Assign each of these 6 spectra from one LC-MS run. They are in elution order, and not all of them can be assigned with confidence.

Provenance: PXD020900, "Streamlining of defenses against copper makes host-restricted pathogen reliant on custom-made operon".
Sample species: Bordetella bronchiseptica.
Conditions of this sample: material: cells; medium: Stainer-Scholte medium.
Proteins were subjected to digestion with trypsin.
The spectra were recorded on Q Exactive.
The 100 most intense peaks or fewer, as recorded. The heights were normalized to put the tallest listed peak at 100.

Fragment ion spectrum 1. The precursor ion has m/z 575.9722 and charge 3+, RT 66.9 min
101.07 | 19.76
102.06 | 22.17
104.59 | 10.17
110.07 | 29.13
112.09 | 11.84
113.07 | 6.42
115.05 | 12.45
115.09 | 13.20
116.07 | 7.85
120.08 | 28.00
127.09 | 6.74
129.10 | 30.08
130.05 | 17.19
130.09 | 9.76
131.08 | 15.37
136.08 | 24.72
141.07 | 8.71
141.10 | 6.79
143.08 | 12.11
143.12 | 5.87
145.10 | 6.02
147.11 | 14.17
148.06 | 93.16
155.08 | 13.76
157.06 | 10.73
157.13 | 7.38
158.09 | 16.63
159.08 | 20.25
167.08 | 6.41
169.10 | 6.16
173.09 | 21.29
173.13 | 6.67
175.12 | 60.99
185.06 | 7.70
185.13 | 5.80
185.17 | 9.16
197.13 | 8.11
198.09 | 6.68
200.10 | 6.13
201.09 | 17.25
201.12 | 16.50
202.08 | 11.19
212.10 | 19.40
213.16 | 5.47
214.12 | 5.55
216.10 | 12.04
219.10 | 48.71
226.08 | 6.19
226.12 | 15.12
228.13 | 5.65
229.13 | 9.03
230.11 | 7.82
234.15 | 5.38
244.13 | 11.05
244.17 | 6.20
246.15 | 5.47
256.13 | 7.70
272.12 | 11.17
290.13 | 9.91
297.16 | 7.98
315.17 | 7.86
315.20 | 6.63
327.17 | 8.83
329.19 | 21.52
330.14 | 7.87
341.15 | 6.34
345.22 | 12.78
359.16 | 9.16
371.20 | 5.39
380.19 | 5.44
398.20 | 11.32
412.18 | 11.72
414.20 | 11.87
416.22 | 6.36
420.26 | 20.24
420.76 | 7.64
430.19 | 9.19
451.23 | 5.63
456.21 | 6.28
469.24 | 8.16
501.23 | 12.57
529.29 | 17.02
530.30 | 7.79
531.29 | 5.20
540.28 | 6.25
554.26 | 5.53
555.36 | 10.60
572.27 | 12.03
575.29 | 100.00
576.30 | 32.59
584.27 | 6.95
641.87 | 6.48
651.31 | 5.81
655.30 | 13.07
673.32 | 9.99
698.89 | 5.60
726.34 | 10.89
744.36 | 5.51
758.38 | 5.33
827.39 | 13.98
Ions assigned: [(175.12, "y1 +R"), (246.15, "y2 +A"), (345.22, "y3 +V"), (555.36, "y5 +PI"), (420.26, "y7++ +QR"), (641.87, "y11++"), (698.89, "y12++ +N"), (202.08, "b2 +SN"), (330.14, "b3 +Q"), (158.09, "y1-NH3"), (229.13, "y2-NH3"), (185.06, "b2-NH3"), (101.07, "imm(Q)"), (112.09, "imm(R-NH3)"), (420.76, "y7++ M+1")]
Call: SNQNTNIN[+0.9840]QRPIVAR (confidence 65%); SNQNTN[+0.9840]INQRPIVAR (confidence 15%)
The site of the modification is ambiguous.
Observed mass: 1724.895 Da

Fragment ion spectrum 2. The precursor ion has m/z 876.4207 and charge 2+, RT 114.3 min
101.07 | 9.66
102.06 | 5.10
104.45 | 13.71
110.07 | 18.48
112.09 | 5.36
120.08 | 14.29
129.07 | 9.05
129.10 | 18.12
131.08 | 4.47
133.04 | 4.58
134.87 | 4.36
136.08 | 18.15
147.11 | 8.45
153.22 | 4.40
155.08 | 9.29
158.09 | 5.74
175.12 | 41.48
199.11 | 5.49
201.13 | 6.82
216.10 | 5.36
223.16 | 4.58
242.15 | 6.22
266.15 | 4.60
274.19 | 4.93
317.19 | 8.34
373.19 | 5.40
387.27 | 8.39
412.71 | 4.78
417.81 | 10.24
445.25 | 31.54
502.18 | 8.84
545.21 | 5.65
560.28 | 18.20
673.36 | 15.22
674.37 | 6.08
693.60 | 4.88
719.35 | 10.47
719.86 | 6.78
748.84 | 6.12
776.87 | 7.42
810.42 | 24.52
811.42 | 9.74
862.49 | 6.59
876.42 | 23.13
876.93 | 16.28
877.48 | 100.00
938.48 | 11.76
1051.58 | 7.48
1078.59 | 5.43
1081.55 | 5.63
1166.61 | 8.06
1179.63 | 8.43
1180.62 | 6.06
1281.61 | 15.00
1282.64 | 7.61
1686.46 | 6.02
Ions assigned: [(175.12, "y1 +R"), (317.19, "y3 +AA"), (445.25, "y5 +GA"), (560.28, "y6 +D"), (673.36, "y7 +I"), (810.42, "y8 +H"), (938.48, "y9 +Q"), (1051.58, "y10 +L"), (1281.61, "y12 +DD"), (719.35, "y14++ +GV"), (776.87, "y15++ +N[+0.9840]"), (129.07, "b2 +AG"), (158.09, "y1-NH3"), (101.07, "a2"), (876.42, "precursor++"), (242.15, "internal LQ"), (110.07, "imm(H)"), (112.09, "imm(R-NH3)"), (674.37, "y7 M+1"), (719.86, "y14++ M+1"), (811.42, "y8 M+1"), (876.93, "precursor++ M+1")]
Call: AGAN[+0.9840]GVDDLQHIDGAAAR (confidence 90%)
PTMs: deamidation on N4; Precursor mass error: +1.9 ppm; Intensity explained: 47%; Observed mass: 1750.827 Da

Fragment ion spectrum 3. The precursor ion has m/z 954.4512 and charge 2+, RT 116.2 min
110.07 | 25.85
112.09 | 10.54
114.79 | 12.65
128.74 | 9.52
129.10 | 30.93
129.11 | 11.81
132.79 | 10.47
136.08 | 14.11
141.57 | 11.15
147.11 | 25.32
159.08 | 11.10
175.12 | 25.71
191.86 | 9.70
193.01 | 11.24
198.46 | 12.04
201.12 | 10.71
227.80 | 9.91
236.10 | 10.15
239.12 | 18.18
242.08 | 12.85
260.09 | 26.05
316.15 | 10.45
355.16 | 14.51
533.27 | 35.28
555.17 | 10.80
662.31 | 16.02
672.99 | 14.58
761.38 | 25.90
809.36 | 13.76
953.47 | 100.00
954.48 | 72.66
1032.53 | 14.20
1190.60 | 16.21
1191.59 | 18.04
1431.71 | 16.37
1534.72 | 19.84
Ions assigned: [(147.11, "y1 +K"), (533.27, "y6"), (662.31, "y7 +E"), (761.38, "y8 +V"), (1032.53, "y11 +ATV"), (1190.60, "y13 +GT"), (1534.72, "y17"), (260.09, "b3 +DGS"), (129.10, "y1-H2O"), (201.12, "y2-NH3"), (242.08, "b3-H2O"), (355.16, "b4-H2O"), (316.15, "internal SID")]
Call: DGSIDAASGTATVVEGSGNAK isolated at M+1 (confidence 90%)
PTMs: none; Intensity explained: 36%; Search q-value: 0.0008; Observed mass: 1906.888 Da (M+1 peak)

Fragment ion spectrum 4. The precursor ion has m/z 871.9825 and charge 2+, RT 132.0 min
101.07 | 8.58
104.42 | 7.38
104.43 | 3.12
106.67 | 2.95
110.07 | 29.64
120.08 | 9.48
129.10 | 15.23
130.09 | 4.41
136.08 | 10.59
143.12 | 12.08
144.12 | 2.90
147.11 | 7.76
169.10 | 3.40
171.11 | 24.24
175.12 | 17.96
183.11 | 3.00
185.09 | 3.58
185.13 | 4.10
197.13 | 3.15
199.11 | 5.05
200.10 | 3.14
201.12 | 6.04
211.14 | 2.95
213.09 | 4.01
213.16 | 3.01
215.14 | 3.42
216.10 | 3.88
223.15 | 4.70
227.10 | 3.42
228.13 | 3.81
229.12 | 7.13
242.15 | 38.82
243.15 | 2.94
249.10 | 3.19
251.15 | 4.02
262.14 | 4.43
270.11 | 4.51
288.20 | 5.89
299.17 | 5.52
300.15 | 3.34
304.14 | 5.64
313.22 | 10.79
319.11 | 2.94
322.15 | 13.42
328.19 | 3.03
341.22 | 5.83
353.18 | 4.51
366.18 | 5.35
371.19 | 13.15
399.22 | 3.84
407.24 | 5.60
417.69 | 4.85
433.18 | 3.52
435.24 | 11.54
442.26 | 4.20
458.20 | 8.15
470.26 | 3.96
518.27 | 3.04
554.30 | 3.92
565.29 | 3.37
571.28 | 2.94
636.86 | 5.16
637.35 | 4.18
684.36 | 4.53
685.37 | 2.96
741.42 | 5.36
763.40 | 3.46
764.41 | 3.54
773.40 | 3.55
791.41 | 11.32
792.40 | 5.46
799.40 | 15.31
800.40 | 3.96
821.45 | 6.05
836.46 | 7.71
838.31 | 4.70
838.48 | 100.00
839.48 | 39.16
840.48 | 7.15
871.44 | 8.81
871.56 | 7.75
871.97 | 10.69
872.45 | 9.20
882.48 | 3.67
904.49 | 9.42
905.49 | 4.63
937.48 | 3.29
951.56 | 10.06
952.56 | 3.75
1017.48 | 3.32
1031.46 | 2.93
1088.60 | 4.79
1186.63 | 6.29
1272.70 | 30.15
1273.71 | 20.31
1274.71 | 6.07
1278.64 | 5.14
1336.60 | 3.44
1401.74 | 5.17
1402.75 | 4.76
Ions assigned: [(175.12, "y1 +R"), (741.42, "y6"), (838.48, "y7 +P"), (951.56, "y8 +I"), (1272.70, "y11 +PSH"), (636.86, "y11++"), (1401.74, "y12 +E"), (171.11, "b2 +VA"), (242.15, "b3 +A"), (341.22, "b4 +V"), (470.26, "b5 +E"), (791.41, "b8 +PSH"), (904.49, "b9 +I"), (821.45, "y7-NH3"), (773.40, "b8-H2O"), (143.12, "a2"), (313.22, "a4"), (442.26, "a5"), (763.40, "a8"), (185.09, "internal PS"), (199.11, "internal EP-CO"), (201.12, "internal VE-CO"), (211.14, "internal IP"), (223.15, "internal HI-CO"), (227.10, "internal EP"), (228.13, "internal QV"), (229.12, "internal VE"), (251.15, "internal HI"), (300.15, "internal AVE"), (304.14, "internal PSH-H2O"), (322.15, "internal PSH"), (353.18, "internal LEQ-H2O"), (371.19, "internal LEQ"), (435.24, "internal PSHI"), (101.07, "imm(Q)"), (110.07, "imm(H)"), (144.12, "a2 M+1"), (243.15, "b3 M+1"), (764.41, "a8 M+1"), (792.40, "b8 M+1"), (839.48, "y7 M+1"), (840.48, "y7 M+2"), (905.49, "b9 M+1"), (952.56, "y8 M+1"), (1273.71, "y11 M+1"), (1274.71, "y11 M+2"), (1402.75, "y12 M+1")]
Call: VAAVEPSHIPPLEQVR isolated at M+1 (confidence 99%)
PTMs: none; Intensity explained: 66%; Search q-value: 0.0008; Observed mass: 1741.950 Da (M+1 peak)

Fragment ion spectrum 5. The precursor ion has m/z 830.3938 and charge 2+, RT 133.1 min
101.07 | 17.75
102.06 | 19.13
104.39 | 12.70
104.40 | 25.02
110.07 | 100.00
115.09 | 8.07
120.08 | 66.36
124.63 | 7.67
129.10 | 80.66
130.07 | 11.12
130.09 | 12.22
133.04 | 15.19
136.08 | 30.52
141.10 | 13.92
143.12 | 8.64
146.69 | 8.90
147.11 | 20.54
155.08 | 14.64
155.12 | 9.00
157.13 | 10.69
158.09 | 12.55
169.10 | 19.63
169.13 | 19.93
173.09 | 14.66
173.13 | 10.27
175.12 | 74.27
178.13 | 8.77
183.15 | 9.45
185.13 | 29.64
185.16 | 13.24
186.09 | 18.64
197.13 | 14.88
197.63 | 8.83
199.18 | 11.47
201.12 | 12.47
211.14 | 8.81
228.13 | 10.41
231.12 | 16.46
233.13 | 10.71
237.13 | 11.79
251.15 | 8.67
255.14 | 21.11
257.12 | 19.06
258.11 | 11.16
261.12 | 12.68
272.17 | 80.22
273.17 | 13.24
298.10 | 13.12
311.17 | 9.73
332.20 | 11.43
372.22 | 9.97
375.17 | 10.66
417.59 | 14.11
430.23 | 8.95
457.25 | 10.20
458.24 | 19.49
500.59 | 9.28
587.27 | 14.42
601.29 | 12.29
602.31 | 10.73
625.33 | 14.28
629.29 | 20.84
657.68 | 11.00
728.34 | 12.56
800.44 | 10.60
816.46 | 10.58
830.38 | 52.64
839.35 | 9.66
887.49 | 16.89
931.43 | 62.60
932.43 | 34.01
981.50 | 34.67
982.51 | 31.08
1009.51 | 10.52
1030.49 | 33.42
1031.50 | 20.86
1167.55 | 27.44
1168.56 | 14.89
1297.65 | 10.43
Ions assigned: [(175.12, "y1 +R"), (272.17, "y2 +P"), (458.24, "y4 +GE"), (587.27, "y5 +E"), (931.43, "y8 +TGW"), (1030.49, "y9 +V"), (1167.55, "y10 +H"), (185.13, "b2 +LA"), (332.20, "b3 +F"), (629.29, "b5 +C[+57.0215]H"), (728.34, "b6 +V"), (601.29, "b10++"), (158.09, "y1-NH3"), (255.14, "y2-NH3"), (157.13, "a2"), (173.13, "internal VT-CO"), (201.12, "internal VT"), (237.13, "internal HV"), (298.10, "internal C[+57.0215]H"), (102.06, "imm(E)"), (110.07, "imm(H)"), (120.08, "imm(F)"), (133.04, "imm(C(cam))"), (273.17, "y2 M+1"), (932.43, "y8 M+1"), (1031.50, "y9 M+1"), (1168.56, "y10 M+1")]
Call: LAFC[+57.0215]HVTGWEGEPR isolated at M+1 (confidence 99%)
PTMs: carbamidomethylation on C4; Intensity explained: 49%; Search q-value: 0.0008; Observed mass: 1658.773 Da (M+1 peak)

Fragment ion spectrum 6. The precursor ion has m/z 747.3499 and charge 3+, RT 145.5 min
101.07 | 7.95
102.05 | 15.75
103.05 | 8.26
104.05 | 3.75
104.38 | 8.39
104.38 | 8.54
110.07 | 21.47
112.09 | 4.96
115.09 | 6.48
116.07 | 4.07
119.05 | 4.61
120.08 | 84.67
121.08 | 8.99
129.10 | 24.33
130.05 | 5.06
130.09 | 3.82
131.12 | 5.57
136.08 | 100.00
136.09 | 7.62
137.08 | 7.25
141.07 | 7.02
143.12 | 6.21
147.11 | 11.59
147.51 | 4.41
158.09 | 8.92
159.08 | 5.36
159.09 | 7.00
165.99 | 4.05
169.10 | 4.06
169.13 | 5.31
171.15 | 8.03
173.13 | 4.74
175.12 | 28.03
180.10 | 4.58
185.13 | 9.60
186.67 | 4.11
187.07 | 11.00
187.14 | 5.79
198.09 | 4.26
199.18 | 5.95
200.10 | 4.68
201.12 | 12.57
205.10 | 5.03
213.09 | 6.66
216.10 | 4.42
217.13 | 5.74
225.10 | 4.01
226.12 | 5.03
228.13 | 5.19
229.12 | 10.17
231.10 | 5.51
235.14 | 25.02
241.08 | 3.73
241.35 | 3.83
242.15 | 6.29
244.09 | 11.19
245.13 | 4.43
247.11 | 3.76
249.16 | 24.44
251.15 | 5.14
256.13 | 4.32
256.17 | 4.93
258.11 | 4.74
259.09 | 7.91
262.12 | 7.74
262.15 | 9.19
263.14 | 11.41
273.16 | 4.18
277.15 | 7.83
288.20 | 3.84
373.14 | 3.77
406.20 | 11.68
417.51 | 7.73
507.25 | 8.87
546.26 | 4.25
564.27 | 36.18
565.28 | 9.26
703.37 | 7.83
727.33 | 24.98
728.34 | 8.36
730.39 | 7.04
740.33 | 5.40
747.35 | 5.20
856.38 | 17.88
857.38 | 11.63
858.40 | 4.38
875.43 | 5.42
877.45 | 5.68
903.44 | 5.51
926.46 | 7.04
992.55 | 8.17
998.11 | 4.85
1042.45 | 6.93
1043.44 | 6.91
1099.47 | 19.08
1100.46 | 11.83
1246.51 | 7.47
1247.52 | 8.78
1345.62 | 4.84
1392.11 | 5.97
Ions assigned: [(175.12, "y1 +R"), (262.15, "y2 +S"), (406.20, "y4 +GS"), (507.25, "y5 +T"), (564.27, "y6 +G"), (727.33, "y7 +Y"), (856.38, "y8 +E"), (1042.45, "y10 +GE"), (1099.47, "y11 +G"), (1246.51, "y12 +F"), (1345.62, "y13 +V"), (263.14, "b2 +YV"), (158.09, "y1-NH3"), (546.26, "y6-H2O"), (245.13, "b2-H2O"), (875.43, "b9-H2O"), (235.14, "a2"), (141.07, "internal GT-H2O"), (159.08, "internal GT"), (187.07, "internal GE"), (198.09, "internal GTG-H2O"), (200.10, "internal AQ"), (205.10, "internal FG"), (216.10, "internal GTG"), (231.10, "internal EE-CO"), (241.08, "internal EE-H2O"), (244.09, "internal GGE"), (259.09, "internal EE"), (262.12, "internal FGG"), (373.14, "internal GGEE"), (101.07, "imm(Q)"), (102.05, "imm(E)"), (112.09, "imm(R-NH3)"), (120.08, "imm(F)"), (136.08, "imm(Y)"), (121.08, "imm(F) M+1"), (137.08, "imm(Y) M+1"), (565.28, "y6 M+1"), (728.34, "y7 M+1"), (857.38, "y8 M+1"), (858.40, "y8 M+2"), (1043.44, "y10 M+1"), (1247.52, "y12 M+1")]
Call: YVAQGTSSVVFGGEEYGTGSSR isolated at M+2 (confidence 99%)
PTMs: none; Intensity explained: 60%; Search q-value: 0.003; Observed mass: 2239.028 Da (M+2 peak)